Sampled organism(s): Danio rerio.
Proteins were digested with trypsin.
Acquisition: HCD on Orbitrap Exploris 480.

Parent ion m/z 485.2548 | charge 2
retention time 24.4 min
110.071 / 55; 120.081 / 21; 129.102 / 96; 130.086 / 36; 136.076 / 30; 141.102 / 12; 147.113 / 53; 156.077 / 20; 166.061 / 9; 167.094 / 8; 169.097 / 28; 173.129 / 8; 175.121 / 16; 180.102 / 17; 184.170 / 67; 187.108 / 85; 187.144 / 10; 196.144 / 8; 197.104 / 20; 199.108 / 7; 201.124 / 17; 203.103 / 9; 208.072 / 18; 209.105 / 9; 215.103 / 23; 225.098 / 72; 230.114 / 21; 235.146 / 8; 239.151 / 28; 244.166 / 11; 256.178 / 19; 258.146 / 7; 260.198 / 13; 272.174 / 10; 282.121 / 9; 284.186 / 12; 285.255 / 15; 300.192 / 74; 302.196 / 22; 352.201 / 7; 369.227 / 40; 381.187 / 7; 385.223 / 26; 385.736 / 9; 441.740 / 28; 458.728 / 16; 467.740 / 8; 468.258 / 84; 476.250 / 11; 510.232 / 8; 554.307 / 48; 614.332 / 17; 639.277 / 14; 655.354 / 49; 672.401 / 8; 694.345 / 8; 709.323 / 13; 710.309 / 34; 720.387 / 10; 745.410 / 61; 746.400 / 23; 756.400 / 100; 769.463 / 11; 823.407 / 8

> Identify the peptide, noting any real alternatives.
SHGVEEALK (prob. 0.99)

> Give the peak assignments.
110.071: imm H
129.102: y1-H2O
130.086: y1-NH3
147.113: y1
197.104: a2
225.098: b2
260.198: y2
282.121: b3
381.187: b4
441.740: y8(2+)
476.250: prec-H2O(2+)
510.232: b5
639.277: b6
710.309: b7
745.410: y7
823.407: b8

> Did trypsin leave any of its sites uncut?
None present.

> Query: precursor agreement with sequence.
m/z calculated: 485.2536. Resulting error: +2.4 ppm.

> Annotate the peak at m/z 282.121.
The ion observed at m/z 282.121 is b3. It represents the first 3 residues (SHG), charge 1+.